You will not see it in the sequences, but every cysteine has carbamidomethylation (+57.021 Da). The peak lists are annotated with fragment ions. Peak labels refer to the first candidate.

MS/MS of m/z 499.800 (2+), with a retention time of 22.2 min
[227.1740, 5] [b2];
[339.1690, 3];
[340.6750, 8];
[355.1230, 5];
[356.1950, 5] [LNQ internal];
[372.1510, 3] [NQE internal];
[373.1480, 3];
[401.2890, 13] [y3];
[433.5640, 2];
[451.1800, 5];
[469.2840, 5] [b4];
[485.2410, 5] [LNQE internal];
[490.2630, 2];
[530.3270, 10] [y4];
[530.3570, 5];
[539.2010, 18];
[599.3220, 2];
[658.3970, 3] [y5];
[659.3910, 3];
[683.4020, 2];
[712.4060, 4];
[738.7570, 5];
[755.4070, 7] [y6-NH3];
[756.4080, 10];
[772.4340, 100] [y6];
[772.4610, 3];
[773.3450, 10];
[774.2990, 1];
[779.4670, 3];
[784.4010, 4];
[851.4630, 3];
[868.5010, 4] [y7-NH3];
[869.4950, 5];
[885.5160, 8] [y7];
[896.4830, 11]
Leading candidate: LLNQELLR
Estimated confidence: 0.50
Close rivals: LLNQEILR 0.50
These differ only by I and L, which have the same mass.
Precursor neutral mass: 997.585 Da

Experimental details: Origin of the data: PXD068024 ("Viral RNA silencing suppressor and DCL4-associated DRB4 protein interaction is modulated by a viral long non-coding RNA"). Organism of origin: Nicotiana benthamiana. The enzyme used for digestion was trypsin.